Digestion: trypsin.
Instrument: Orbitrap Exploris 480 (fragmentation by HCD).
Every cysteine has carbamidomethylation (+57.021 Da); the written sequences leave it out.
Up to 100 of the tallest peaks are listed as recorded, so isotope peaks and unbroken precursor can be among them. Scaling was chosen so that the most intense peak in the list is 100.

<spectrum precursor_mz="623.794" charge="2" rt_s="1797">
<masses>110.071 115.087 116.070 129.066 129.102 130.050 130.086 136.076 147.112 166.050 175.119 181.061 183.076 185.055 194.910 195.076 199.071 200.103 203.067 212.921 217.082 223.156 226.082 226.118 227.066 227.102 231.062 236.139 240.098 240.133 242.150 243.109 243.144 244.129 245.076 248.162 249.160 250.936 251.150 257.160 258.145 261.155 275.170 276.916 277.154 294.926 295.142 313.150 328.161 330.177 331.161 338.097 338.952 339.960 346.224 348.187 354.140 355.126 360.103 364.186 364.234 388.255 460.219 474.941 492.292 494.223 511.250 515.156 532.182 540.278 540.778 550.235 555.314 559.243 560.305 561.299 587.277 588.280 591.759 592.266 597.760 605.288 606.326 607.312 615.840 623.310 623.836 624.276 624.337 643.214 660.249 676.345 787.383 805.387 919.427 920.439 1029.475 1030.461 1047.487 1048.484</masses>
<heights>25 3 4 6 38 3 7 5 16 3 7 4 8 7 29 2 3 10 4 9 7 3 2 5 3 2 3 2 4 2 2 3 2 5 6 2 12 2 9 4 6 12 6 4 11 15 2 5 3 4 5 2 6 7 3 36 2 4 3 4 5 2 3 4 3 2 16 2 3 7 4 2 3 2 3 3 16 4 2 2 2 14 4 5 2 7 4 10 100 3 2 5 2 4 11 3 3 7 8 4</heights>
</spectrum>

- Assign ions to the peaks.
    129.10 y1-H2O+
  130.09 y1-NH3+
  147.11 y1+
  183.08 b2-NH3+
  200.10 b2+
  257.16 y2-H2O+
  258.15 y2-NH3+
  275.17 y2+
  328.16 b3+
  388.26 y3+
  460.22 y7++
  676.35 y5+
  805.39 y6+
  919.43 y7+
  1029.48 y8-H2O+
  1030.46 y8-NH3+
  1047.49 y8+
  1048.48 y8+ isotope

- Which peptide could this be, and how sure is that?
  #1 AQQNECQIQK (99%)